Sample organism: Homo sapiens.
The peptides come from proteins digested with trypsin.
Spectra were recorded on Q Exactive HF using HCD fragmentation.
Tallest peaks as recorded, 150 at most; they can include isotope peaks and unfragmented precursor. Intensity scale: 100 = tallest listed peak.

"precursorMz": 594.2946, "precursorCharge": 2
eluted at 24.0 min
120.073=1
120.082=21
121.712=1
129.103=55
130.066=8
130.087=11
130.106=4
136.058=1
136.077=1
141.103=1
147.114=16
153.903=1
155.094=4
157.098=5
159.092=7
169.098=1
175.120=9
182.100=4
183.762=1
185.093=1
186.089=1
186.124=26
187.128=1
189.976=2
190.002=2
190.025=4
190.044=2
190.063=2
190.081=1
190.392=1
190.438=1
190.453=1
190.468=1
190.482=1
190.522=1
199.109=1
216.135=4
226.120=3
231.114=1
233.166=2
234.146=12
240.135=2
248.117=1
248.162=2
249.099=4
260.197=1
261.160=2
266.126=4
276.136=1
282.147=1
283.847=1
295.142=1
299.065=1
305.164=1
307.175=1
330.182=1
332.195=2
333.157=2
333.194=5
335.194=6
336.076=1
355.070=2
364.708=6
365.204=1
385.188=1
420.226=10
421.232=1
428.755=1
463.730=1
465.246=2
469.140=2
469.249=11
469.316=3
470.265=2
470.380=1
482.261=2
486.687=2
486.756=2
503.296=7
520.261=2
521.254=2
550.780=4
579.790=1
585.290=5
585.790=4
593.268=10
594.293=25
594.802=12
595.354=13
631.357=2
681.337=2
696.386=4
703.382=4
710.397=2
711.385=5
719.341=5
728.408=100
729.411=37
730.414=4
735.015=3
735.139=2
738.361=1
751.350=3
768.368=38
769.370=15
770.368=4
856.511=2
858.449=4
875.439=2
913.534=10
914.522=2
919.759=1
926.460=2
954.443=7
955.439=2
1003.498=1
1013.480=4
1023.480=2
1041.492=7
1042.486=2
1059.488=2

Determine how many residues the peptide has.
Peptide length = 10 residues.

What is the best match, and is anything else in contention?
#1 SPQRPSDWSK - 99%

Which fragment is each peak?
147.114 -> y1, 234.146 -> y2, 420.226 -> y3, 719.341 -> y6, 875.439 -> y7, 1003.498 -> y8, 550.780 -> y9++, 185.093 -> b2, 469.249 -> b4, 768.368 -> b7, 954.443 -> b8, 1041.492 -> b9, 129.103 -> y1-H2O, 130.087 -> y1-NH3, 216.135 -> y2-H2O, 295.142 -> b3-H2O, 751.350 -> b7-NH3, 1023.480 -> b9-H2O, 157.098 -> a2, 1013.480 -> a9, 585.290 -> prec-H2O++, 594.293 -> prec++, 681.337 -> internal PQRPSD, 159.092 -> Imm-W, 130.106 -> y1-H2O 13C, 421.232 -> y3 13C, 585.790 -> prec-H2O++ 13C, 769.370 -> b7 13C, 770.368 -> b7 13C2, 955.439 -> b8 13C, 1042.486 -> b9 13C
Probably co-isolated: GAFGKPQGTVAR, 2+, precursor 594.83. Ions: 175.120 -> y1, 276.136 -> b3, 333.157 -> b4, 503.296 -> y5, 631.357 -> y6, 728.408 -> y7